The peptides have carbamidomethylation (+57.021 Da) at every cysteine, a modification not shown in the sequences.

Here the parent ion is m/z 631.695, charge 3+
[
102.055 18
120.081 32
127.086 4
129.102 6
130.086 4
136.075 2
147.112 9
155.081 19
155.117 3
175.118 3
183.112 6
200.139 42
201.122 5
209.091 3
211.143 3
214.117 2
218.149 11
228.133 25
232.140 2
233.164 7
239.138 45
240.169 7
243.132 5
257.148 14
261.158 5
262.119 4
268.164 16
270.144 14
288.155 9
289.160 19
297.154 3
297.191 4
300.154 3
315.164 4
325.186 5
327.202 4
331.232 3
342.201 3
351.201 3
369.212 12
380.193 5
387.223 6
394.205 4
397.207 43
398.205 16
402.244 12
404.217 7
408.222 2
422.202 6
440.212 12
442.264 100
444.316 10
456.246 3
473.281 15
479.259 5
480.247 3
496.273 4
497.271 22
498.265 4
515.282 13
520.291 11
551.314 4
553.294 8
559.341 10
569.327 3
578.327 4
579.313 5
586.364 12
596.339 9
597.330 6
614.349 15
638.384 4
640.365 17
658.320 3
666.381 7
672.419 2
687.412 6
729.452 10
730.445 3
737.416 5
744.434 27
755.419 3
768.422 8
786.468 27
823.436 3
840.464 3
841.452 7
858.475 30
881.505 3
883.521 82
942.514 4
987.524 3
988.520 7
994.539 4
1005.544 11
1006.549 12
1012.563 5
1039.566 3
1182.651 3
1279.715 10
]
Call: NLSTVVPGLEPGGIDLLAK
ID confidence: very high
Competing matches: none
Modified residues: none; Formula: C85H145N21O27; Calculated monoisotopic mass: 1892.0619 Da; Share of listed intensity explained: 59%; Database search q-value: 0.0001; Taxon: Marchantia polymorpha
Ions assigned: imm. E at 102.06, internal PG-CO at 127.09, y1-H2O at 129.10, y1-NH3 at 130.09, y1 at 147.11, internal PG at 155.08, a2 at 200.14, y2-NH3 at 201.12, y2 at 218.15, b2 at 228.13, internal LE at 243.13, internal PGL at 268.16, internal STV-H2O at 270.14, internal STV at 288.16, b3-H2O at 297.15, internal GLE at 300.15, b3 at 315.16, internal PGGI at 325.19, y3 at 331.23, internal IDL at 342.20, internal STVV at 387.22, internal PGLE at 397.21, b4-H2O at 398.21, internal PGGID at 440.21, y9++ at 442.26, y4 at 444.32, b5-H2O at 497.27, b5 at 515.28, internal PGGIDL at 553.29, y5 at 559.34, b6-H2O at 596.34, b6 at 614.35, y13++ at 640.37, y7 at 729.45, b8 at 768.42, y8 at 786.47, b9 at 881.51, y9 at 883.52, y10 at 1012.56, y13 at 1279.72

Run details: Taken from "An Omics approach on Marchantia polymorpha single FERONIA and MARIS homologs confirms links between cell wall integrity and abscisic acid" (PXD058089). Species: Marchantia polymorpha. Experimental condition: run type: fraction series; material: thallus with rhizoids; pooled conditions: Tak-1, Tak-2, Mpfer-1, Mpmri-1; extract: strong cation exchange fractionation; fraction: SCX fraction 6. Digestion was done with trypsin. Mass spectrometer Q Exactive Plus, fragmentation HCD.